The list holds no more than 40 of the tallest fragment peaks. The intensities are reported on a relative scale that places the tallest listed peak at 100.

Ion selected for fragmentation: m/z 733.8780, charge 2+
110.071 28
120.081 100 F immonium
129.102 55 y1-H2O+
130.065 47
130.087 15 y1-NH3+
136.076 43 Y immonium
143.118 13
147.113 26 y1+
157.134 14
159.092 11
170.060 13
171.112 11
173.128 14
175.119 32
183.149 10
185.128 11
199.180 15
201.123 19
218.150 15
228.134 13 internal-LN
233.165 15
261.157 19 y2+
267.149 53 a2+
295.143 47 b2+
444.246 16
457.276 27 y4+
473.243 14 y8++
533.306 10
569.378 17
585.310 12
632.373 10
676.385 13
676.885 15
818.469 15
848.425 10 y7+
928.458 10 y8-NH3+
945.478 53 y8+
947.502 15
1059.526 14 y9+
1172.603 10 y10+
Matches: {"FFLNPNYNPVNK": 0.99}
Theoretical neutral mass: 1465.7354 Da
Mass error: +4.1 ppm
Order not shown by the fragments: N6-N8, P9-V10

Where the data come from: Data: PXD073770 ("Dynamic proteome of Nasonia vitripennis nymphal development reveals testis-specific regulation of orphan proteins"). The material is from Nasonia vitripennis. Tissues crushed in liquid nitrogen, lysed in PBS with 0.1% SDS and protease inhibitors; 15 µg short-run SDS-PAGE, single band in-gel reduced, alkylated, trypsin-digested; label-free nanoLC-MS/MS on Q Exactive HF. Digested with trypsin. MS used: Q Exactive HF.